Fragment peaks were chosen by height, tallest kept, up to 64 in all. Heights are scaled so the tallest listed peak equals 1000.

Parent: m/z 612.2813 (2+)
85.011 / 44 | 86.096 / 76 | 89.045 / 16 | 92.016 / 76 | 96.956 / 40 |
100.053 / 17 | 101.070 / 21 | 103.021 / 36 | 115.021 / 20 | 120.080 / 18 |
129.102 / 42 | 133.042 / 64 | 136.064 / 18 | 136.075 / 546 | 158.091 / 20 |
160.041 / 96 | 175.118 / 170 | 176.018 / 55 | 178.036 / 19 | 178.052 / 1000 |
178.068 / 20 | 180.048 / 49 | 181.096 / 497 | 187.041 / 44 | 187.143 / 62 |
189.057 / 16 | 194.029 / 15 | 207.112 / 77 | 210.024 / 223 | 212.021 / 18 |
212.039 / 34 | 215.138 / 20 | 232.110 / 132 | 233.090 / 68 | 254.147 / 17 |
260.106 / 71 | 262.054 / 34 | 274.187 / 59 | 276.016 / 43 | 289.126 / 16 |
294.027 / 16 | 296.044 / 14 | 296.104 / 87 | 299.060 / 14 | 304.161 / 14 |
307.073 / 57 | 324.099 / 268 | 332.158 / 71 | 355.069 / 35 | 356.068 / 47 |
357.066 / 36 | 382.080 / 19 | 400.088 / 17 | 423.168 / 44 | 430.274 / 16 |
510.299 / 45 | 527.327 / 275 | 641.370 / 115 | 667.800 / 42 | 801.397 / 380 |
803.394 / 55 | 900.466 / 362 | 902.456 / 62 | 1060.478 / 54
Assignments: 175.118 -> y1, 274.187 -> y2, 430.274 -> y4, 527.327 -> y5, 641.370 -> y6, 801.397 -> y7, 900.466 -> y8, 324.099 -> b2, 423.168 -> b3, 158.091 -> y1-NH3, 510.299 -> y5-NH3, 296.104 -> a2, 254.147 -> PGV internal, 133.042 -> C(cam) immonium, 136.075 -> Y immonium
Assignment: YC[Carbamidomethyl]VC[Carbamidomethyl]NPGVVR - 0.99
Mods: carbamidomethylation on C2 and carbamidomethylation on C4
Molecular formula: C51H82N16O15S2
Calculated monoisotopic mass: 1222.5587 Da
Precursor mass error: -8.7 ppm
Backbone bonds with an ion: 7 of 9
Order not fixed by the main ion series: Y1-C2, G7-V8

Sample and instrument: The sample: organism: Rattus norvegicus. Digestion of the proteins employed trypsin. Mass spectrometer: Q Exactive. Fragmentation method: HCD.